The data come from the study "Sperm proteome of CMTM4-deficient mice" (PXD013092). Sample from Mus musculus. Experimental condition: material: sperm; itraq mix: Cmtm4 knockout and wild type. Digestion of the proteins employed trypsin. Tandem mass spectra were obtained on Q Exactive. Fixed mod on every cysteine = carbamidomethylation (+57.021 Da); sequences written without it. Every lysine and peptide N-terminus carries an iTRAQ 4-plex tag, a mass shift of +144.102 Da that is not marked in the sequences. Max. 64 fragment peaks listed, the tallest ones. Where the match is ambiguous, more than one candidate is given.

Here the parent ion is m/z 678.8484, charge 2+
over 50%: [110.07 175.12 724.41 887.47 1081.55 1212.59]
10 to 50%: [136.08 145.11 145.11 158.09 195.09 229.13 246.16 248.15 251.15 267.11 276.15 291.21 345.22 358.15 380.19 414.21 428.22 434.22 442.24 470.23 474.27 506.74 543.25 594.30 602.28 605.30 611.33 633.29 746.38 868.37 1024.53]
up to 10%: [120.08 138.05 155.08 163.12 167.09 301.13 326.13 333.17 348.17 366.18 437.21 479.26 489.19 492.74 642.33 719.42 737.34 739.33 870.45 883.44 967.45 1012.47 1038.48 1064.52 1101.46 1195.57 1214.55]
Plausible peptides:
1. MGHYLHEVAR [99%]
Share of listed intensity explained: 75% | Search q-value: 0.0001 | Neutral mass: 1355.682 Da
Annotation:
110.07 immonium H
136.08 immonium Y
145.11 tag ion
158.09 y1-NH3
167.09 int(GH-CO)
175.12 y1
195.09 int(GH)
229.13 y2-NH3
246.16 y2
248.15 a1
251.15 int(LH)
267.11 int(HE)
276.15 b1
301.13 int(HY)
333.17 b2
345.22 y3
348.17 int(HEV-H2O)
358.15 int(GHY)
366.18 int(HEV)
380.19 int(LHE)
414.21 int(HYL)
437.21 int(HEVA)
442.24 a3
470.23 b3
474.27 y4
479.26 int(LHEV)
506.74 b7++
543.25 int(YLHE)
594.30 y5-NH3
605.30 a4
611.33 y5
633.29 b4
724.41 y6
746.38 b5
870.45 y7-NH3
883.44 b6
887.47 y7
1012.47 b7
1024.53 y8
1064.52 y9-NH3
1081.55 y9